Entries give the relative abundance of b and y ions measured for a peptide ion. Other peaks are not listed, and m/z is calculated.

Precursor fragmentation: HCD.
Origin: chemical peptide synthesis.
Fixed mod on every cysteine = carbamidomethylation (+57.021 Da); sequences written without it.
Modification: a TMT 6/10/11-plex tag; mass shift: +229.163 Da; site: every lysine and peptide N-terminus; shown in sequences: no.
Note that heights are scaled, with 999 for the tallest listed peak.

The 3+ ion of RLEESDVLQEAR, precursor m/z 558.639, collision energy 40
175.119	260	y1
193.639	60	b1^2+
246.156	370	y2
314.703	80	b3^2+
375.199	70	y3
379.224	60	b4^2+
386.271	20	b1
422.740	40	b5^2+
459.238	10	y8^2+
480.253	999	b6^2+
503.257	170	y4
529.788	200	b7^2+
586.330	100	b8^2+
616.341	250	y5
628.398	20	b3
650.359	60	b9^2+
714.880	20	b10^2+
715.410	160	y6
757.441	20	b4
830.437	50	y7
917.469	80	y8
959.500	250	b6
1046.511	30	y9
1058.568	80	b7
1171.652	40	b8
1288.638	10	y11

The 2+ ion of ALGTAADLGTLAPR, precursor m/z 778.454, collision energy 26
175.119	30	y1
272.172	120	y2
301.207	390	b1
343.209	50	y3
414.291	330	b2
456.293	30	y4
471.313	100	b3
557.341	20	y5
572.361	110	b4
614.362	60	y6
643.398	100	b5
714.435	60	b6
727.446	999	y7
829.462	859	b7
842.473	70	y8
913.510	80	y9
942.546	50	b8
984.547	80	y10
999.567	20	b9
1085.595	60	y11
1100.615	50	b10
1142.616	220	y12
1213.699	50	b11
1255.700	170	y13
1284.736	110	b12
1381.789	10	b13

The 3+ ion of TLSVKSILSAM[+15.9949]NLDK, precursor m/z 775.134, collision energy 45
331.218	370	b1
376.276	999	y1
444.302	220	b2
491.303	230	y2
494.334	220	b5^2+
531.334	390	b3
537.850	500	b6^2+
594.392	310	b7^2+
604.387	120	y3
630.402	180	b4
650.934	200	b8^2+
694.450	210	b9^2+
718.430	150	y4
729.968	60	b10^2+
987.660	100	b5
1074.692	70	b6
1187.776	30	b7
1387.892	20	b9

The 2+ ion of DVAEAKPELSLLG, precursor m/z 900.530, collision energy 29
189.123	20	y2
345.197	160	b1
444.266	120	b2
515.303	80	b3
536.824	330	b6^2+
585.350	20	b7^2+
644.345	140	b4
649.871	340	b8^2+
706.414	340	b9^2+
715.382	60	b5
728.419	100	y7
749.930	609	b10^2+
806.472	889	b11^2+
863.014	999	b12^2+
1072.640	130	b6
1085.677	40	y8
1156.714	50	y9
1285.756	30	y10
1356.794	40	y11
1455.862	30	y12

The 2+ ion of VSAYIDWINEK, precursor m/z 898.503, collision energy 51
329.239	699	b1
376.276	220	y1
416.271	999	b2
487.308	709	b3
505.318	70	y2
619.361	60	y3
650.371	280	b4
732.445	20	y4
763.455	40	b5
878.482	190	b6

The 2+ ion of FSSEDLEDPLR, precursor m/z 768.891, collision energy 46
175.119	999	y1
288.203	50	y2
377.239	160	b1
385.256	899	y3
464.271	80	b2
500.283	20	y4
551.303	60	b3
680.345	50	b4
742.409	20	y6
795.372	250	b5
908.456	10	b6

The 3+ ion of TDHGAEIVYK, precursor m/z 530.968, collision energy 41
292.156	649	b3^2+
320.666	999	b4^2+
331.218	20	b1
356.185	509	b5^2+
376.276	320	y1
420.706	539	b6^2+
446.245	450	b2
477.248	30	b7^2+
539.339	599	y2
583.304	100	b3
638.407	300	y3
640.325	90	b4
711.362	80	b5
751.492	60	y4
840.405	120	b6
880.534	20	y5
953.489	10	b7

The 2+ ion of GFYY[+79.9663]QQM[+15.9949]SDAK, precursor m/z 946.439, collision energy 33
287.192	160	b1
376.276	270	y1
434.260	240	b2
447.313	999	y2
562.340	110	y3
597.323	200	b3
649.372	160	y4
796.407	50	y5
840.353	110	b4
924.466	40	y6
968.412	120	b5
1052.524	40	y7
1096.470	100	b6
1243.506	20	b7
1295.554	20	y8
1445.565	80	b9
1458.617	30	y9
1516.602	20	b10

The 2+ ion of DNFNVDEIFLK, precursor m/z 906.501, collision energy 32
345.197	490	b1
376.276	999	y1
459.240	340	b2
489.360	509	y2
606.308	260	b3
636.428	709	y3
720.351	500	b4
749.512	340	y4
819.420	410	b5
878.555	699	y5
934.447	949	b6
993.582	430	y6
1063.489	729	b7
1092.650	220	y7
1176.573	569	b8
1206.693	260	y8
1323.642	430	b9
1353.762	150	y9
1436.726	300	b10
1467.804	220	y10